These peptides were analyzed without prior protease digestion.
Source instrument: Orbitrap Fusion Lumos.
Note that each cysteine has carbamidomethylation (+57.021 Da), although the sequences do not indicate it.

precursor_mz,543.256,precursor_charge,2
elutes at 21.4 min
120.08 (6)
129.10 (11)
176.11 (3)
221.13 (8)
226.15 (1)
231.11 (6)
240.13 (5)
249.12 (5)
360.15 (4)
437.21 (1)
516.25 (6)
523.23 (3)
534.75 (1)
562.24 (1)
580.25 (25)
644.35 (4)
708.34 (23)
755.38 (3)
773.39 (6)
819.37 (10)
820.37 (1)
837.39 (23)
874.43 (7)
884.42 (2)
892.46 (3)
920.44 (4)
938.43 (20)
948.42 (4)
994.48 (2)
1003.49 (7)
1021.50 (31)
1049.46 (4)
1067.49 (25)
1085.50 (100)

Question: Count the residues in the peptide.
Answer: 9 residues long.

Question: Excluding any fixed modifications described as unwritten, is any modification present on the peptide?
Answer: Yes, as follows: oxidation on M9.

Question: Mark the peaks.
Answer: {"523.23": "y4", "580.25": "y5 +G", "708.34": "y6 +K", "837.39": "y7 +E", "938.43": "y8 +T", "249.12": "b2 +FT", "516.25": "y5-CH4SO", "562.24": "y5-H2O", "644.35": "y6-CH4SO", "773.39": "y7-CH4SO", "819.37": "y7-H2O", "820.37": "y7-NH3", "874.43": "y8-CH4SO", "231.11": "b2-H2O", "360.15": "b3-H2O", "221.13": "a2", "1085.50": "parent", "120.08": "imm F"}

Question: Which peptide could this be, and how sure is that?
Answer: FTEKGSRNM(ox) (prob. 99%)